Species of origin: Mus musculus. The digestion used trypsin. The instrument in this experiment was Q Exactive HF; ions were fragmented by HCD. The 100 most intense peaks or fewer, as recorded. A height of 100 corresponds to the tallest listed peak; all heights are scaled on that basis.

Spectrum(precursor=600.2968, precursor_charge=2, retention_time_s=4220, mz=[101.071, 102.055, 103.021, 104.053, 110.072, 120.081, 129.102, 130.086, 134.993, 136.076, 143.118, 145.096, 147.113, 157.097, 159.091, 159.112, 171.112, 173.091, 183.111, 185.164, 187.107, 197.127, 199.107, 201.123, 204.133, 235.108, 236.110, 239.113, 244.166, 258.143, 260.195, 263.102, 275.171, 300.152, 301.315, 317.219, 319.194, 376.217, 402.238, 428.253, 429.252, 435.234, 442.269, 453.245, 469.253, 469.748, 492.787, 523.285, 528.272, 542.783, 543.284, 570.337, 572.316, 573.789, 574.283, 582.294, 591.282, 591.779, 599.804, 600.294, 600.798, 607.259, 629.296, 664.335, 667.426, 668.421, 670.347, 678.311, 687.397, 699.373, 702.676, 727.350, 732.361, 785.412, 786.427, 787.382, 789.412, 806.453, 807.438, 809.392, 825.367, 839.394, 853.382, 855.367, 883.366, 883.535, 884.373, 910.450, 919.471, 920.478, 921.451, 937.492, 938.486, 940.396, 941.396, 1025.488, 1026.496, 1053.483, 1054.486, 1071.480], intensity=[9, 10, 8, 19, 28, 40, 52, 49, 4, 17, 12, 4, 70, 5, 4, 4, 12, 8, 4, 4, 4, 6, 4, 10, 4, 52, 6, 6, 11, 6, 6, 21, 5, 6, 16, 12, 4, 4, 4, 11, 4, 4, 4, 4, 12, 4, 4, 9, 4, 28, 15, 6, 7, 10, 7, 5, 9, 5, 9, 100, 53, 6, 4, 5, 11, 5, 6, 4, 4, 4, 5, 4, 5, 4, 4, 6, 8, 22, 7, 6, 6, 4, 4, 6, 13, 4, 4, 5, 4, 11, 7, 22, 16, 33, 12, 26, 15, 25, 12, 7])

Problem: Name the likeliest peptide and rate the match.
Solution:
1. DFMGRFEGLK: 0.99

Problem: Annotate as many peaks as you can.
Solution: 102.055 immonium E | 104.053 immonium M | 120.081 immonium F | 129.102 y1-H2O | 130.086 y1-NH3 | 143.118 GL-CO internal | 147.113 y1 | 171.112 GL internal | 235.108 a2 | 236.110 a2 iso1 | 260.195 y2 | 263.102 b2 | 317.219 y3 | 428.253 y4-H2O | 429.252 y4-H2O iso1 | 469.253 y8++ | 542.783 y9++ | 543.284 y9++ iso1 | 600.294 precursor++ | 600.798 precursor++ iso1 | 607.259 b5 | 806.453 y7 | 937.492 y8 | 940.396 b8 | 941.396 b8 iso1 | 1025.488 a9 | 1026.496 a9 iso1 | 1053.483 b9 | 1054.486 b9 iso1